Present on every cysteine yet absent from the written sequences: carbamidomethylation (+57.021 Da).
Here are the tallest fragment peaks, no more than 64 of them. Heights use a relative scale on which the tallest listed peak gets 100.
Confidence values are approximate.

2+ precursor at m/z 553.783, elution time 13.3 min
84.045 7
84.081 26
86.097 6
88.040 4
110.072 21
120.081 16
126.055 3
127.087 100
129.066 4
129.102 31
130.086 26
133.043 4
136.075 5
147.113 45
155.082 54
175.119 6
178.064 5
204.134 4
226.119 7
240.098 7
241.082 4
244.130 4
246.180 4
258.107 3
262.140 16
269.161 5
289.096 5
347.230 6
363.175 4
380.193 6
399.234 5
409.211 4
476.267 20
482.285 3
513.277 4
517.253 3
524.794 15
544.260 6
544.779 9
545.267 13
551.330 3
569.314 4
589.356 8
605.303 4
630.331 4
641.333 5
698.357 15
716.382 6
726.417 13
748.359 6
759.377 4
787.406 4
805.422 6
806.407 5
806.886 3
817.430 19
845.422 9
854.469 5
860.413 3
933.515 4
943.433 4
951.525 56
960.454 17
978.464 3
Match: RLENQGFDK (99%)
Protein match: Barrier-to-autointegration factor-like protein (NEZAVI_LOCUS15322, A0A9P0HTS1) | Organism: Nezara viridula
Ion assignments: 147.113 y1 | 129.102 y1-H2O | 130.086 y1-NH3 | 84.081 Imm-K-NH3 | 817.430 a7 | 960.454 b8 | 120.081 Imm-F | 262.140 y2 | 698.357 b6 | 545.267 precursor-NH3++ | 544.779 precursor-H2O++ | 845.422 b7 | 84.045 Imm-E-H2O | 86.097 Imm-L/I | 641.333 b5 | 399.234 b3 | 513.277 b4 | 244.130 y2-H2O | 943.433 b8-NH3 | 409.211 y3 | 88.040 Imm-D
Apparently also in the isolation window: GPPQHIETVK, charge 2, m/z 553.30; its peaks: 155.082 b2 | 246.180 y2 | 347.230 y3 | 380.193 b4 | 476.267 y4 | 517.253 b5 | 589.356 y5 | 630.331 b6 | 726.417 y6 | 759.377 b7 | 854.469 y7 | 951.525 y8

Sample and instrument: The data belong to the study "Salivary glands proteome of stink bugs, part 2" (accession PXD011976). This sample is of Nezara viridula origin. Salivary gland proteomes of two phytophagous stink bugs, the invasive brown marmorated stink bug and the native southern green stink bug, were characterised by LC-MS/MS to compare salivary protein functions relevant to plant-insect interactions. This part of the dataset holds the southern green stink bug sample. The sample: material: salivary glands; sex and stage: mature female; extract: soluble protein extract, trypsin digest. Digestion enzyme: trypsin. Tandem mass spectra were obtained on Q Exactive Plus.